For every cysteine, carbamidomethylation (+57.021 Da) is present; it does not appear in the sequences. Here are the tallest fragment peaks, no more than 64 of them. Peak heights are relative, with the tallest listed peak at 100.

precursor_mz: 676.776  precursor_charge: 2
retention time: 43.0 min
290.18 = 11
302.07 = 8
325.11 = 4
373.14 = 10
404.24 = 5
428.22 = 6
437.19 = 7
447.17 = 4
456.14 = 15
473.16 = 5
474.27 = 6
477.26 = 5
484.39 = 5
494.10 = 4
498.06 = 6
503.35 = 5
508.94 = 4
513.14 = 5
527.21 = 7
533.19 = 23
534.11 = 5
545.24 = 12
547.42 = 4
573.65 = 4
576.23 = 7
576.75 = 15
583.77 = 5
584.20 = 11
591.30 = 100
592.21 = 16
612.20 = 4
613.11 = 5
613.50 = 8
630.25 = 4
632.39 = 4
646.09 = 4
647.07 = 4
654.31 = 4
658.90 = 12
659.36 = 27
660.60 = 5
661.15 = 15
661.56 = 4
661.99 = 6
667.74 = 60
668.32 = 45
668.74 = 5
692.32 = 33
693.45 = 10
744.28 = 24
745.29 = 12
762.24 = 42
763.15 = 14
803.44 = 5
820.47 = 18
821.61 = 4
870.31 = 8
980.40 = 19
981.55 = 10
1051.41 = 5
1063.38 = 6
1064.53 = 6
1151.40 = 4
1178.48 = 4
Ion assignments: 591.30: y5; 667.74: parent-H2O++; 762.24: b7; 692.32: y6; 744.28: b7-H2O; 533.19: b5; 980.40: y8; 820.47: y7; 592.21: y5 iso1; 661.15: b6; 763.15: b7 iso1; 290.18: y2; 584.20: y10++; 981.55: y8 iso1; 693.45: y6 iso1; 373.14: b4; 302.07: b3; 437.19: y3; 1063.38: b10; 1051.41: y9; 803.44: y7-NH3; 477.26: y4-NH3; 534.11: b5 iso1; 1178.48: b11; 494.10: y4; 821.61: y7 iso1
First choice: DADACQTPGFDR
Match probability: 99%
Modifications: only the fixed ones | Elemental formula: C54H81N17O22S | Cleavages seen: 10 of 11 | Protein: 4-hydroxyphenylpyruvate dioxygenase (AB1Y20_017722, A0AB34JLC0) | Location: 160-171 | Neutral mass: 1351.537 Da | Stretches of unproven order: D1-A2

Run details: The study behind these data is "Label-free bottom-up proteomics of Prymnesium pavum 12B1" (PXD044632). In terms of species, the sample is from Prymnesium parvum. Sample conditions: strain: 12B1; material: lyophilized cell pellet; extract: tryptic peptides (urea/SDS lysate). The protease here was trypsin. Tandem mass spectra were obtained on Orbitrap Fusion by means of CID fragmentation. The fragment scans are low resolution (about ±0.5 m/z).